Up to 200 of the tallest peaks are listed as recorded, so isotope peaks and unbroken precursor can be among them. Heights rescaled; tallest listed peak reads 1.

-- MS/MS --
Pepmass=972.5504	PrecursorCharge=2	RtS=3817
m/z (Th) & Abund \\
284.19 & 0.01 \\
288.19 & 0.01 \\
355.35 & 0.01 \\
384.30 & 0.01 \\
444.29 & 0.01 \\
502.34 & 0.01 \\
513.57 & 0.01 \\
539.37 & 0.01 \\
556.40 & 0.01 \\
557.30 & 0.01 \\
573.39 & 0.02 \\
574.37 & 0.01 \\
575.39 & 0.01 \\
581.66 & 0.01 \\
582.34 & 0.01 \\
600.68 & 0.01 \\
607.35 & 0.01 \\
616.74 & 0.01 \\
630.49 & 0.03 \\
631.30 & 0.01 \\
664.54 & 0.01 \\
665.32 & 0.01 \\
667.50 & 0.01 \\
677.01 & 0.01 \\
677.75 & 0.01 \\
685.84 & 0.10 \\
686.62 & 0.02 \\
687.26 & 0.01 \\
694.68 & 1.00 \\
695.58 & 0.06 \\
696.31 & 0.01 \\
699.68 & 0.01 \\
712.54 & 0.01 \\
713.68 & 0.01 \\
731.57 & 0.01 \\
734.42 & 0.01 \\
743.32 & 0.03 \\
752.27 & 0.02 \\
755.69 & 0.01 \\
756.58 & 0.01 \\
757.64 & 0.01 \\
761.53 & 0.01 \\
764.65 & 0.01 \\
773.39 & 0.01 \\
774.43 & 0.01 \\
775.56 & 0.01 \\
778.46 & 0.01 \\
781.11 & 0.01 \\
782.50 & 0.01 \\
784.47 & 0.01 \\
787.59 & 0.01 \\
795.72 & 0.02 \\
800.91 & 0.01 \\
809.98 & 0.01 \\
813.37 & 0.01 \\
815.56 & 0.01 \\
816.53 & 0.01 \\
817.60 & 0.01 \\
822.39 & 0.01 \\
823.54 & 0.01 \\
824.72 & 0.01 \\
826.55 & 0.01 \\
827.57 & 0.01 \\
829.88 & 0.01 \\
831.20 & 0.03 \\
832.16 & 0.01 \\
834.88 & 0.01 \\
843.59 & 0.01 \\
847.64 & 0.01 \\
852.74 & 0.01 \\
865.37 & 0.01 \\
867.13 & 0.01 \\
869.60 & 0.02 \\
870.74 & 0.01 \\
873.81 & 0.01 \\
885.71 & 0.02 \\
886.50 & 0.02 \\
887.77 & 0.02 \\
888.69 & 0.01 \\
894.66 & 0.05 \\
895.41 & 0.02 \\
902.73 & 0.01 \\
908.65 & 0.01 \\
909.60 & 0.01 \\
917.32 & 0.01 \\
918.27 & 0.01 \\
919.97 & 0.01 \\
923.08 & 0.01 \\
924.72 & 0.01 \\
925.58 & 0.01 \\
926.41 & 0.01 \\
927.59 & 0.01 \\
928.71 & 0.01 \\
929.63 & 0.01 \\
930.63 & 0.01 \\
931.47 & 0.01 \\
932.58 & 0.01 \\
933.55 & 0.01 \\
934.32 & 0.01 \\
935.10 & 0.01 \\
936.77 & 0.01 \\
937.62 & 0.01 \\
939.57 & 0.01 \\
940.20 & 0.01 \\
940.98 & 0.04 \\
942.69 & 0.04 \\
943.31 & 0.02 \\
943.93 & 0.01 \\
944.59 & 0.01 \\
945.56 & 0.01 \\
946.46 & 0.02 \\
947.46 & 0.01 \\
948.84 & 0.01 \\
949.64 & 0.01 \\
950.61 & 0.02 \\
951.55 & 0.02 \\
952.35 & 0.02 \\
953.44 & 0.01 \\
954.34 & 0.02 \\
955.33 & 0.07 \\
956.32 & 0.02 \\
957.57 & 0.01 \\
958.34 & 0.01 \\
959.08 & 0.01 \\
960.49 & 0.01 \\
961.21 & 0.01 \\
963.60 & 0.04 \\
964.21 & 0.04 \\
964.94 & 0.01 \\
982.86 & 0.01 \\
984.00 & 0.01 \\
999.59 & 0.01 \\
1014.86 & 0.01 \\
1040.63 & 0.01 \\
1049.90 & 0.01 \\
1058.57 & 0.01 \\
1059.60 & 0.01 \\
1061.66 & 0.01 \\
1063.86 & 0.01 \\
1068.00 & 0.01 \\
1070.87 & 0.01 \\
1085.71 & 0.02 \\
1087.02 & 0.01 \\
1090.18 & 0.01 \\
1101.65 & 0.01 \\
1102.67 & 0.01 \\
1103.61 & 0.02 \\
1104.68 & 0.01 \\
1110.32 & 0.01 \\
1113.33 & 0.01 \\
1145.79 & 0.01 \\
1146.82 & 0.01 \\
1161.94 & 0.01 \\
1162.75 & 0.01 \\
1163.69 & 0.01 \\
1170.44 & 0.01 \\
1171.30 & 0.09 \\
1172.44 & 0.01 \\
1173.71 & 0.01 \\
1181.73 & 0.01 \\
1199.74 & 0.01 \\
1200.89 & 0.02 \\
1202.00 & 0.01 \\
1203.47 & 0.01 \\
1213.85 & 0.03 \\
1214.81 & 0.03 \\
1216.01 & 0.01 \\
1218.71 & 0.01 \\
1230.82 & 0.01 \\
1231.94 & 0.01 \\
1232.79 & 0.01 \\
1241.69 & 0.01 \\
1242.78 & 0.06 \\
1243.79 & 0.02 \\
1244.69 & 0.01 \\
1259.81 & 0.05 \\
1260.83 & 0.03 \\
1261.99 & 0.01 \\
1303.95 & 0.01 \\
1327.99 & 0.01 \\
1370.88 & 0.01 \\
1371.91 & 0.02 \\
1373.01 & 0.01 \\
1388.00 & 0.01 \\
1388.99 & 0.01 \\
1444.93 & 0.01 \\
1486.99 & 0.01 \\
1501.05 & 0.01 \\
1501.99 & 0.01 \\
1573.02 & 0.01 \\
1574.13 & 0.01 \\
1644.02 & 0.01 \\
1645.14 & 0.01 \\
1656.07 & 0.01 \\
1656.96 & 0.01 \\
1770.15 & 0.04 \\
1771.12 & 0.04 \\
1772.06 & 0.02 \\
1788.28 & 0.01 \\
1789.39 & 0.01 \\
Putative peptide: [+57.0215]-ILASDKPYILAEELRR, probability 0.85
Modifications: carbamidomethylation on the N-terminus
Formula: C87H146N24O26
Monoisotopic mass: 1943.0840 Da
Explained intensity: 41%
Bond coverage: 9 of 15
Source protein: Alpha-actinin-2 (Actn2, Q9JI91)
Species: Mus musculus
Assignments:
ion	m/z
y(4)	573.39
y(7)	886.50
y(10)	1259.81
y(10)^2	630.49
y(11)^2	694.68
y(12)^2	752.27
y(14)^2	831.20
y(15)^2	887.77
b(10)	1171.30
b(15)	1770.15
p-18^2	963.60
y(4) M+1	574.37
b(10) M+1	1172.44
y(10) M+1	1260.83
b(15) M+1	1771.12

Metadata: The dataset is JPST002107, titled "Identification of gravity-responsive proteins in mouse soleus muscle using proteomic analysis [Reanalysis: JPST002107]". Species: Mus musculus. Soleus muscle proteins, apparently split into soluble and insoluble fractions, tryptic digestion, LC-MS/MS data-dependent acquisition on LTQ Orbitrap Elite; Mascot search against UniProt, 1% FDR; label-free quantification in Progenesis. The sample: strain: C57BL/6J; material: soleus muscle; treatment: hindlimb unloading. Peptides were generated by digestion with trypsin. Instrument: LTQ Orbitrap Elite. Expect fragment mass errors of up to 0.5 m/z.